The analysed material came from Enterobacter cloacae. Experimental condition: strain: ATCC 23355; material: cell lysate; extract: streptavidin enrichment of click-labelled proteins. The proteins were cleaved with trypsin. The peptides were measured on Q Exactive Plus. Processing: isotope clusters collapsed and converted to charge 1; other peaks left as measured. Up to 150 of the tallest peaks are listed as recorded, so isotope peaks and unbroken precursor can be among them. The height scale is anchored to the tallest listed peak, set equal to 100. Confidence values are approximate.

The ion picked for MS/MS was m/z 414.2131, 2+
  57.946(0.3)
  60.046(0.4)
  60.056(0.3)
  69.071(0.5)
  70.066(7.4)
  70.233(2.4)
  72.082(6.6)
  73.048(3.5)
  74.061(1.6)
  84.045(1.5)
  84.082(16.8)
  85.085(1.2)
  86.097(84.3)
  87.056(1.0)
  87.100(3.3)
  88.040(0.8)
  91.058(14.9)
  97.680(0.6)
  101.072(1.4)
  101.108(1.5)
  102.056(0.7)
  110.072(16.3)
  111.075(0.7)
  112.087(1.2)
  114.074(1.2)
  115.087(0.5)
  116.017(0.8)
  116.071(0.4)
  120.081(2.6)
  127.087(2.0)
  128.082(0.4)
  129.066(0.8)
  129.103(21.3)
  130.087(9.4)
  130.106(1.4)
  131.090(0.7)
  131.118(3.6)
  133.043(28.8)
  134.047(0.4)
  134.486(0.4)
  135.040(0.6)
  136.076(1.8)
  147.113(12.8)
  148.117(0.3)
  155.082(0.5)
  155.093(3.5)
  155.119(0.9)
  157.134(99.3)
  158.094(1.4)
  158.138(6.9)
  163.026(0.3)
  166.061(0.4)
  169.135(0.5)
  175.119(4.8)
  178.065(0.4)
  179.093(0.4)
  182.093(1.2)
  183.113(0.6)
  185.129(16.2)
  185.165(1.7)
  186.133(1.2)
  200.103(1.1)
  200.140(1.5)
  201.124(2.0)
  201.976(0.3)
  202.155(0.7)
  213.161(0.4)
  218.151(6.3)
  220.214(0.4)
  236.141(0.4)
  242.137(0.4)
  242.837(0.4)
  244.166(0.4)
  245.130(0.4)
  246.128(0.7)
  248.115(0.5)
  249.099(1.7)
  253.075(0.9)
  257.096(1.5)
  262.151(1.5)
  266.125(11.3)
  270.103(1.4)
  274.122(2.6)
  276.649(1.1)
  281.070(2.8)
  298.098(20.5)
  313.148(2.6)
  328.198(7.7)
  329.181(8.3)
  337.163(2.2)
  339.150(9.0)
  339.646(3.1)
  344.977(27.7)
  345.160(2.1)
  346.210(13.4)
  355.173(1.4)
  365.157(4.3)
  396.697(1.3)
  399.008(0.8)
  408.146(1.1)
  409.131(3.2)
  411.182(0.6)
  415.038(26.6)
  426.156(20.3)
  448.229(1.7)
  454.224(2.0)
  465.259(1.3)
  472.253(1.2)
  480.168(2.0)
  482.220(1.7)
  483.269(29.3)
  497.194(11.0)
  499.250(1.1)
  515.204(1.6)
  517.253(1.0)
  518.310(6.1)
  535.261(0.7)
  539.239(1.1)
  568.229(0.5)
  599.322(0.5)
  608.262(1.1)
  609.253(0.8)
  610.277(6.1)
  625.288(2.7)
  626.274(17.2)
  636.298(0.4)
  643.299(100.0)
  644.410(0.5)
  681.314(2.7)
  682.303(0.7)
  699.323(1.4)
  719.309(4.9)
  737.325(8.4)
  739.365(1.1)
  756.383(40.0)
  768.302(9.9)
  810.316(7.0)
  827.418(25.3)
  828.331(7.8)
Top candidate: ALC[+57.0215]HQAK
Match confidence: almost certain
Modifications: carbamidomethylation on C3 | Molecular formula: C34H58N12O10S | Theoretical neutral mass: 826.4120 Da | Precursor error: -0.4 ppm | Bonds covered: 6 of 6 | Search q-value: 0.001 | Peptide ends: one end was not made by the enzyme | Order taken from the database: none
Marked peaks:
Q-NH3 immonium: 84.05
K-NH3 immonium: 84.08
K-NH3 immonium iso1: 85.09
L/I immonium: 86.10
L/I immonium iso1: 87.10
Q immonium: 101.07
K immonium: 101.11
H immonium: 110.07
H immonium iso1: 111.08
y1-H2O: 129.10
y1-NH3: 130.09
y1-H2O iso1: 130.11
y1-NH3 iso1: 131.09
C(cam) immonium: 133.04
C(cam) immonium iso1: 134.05
y1: 147.11
y1 iso1: 148.12
a2: 157.13
a2 iso1: 158.14
b2: 185.13
b2 iso1: 186.13
int QA: 200.10
y2-H2O: 200.14
y2-NH3: 201.12
y2: 218.15
y4(2+): 242.14
int LC[+57.0215]-CO: 246.13
int HQ: 266.13
int C[+57.0215]H-CO: 270.10
int LC[+57.0215]: 274.12
int C[+57.0215]H: 298.10
y3-H2O: 328.20
y3-NH3: 329.18
int HQA: 337.16
b3: 345.16
y3: 346.21
int LC[+57.0215]H: 411.18
int C[+57.0215]HQ: 426.16
a4: 454.22
y4-H2O: 465.26
b4: 482.22
y4: 483.27
int C[+57.0215]HQA: 497.19
int LC[+57.0215]HQ: 539.24
b5: 610.28
y5-NH3: 626.27
y5: 643.30
b6: 681.31
y6-NH3: 739.37
y6: 756.38
precursor: 827.42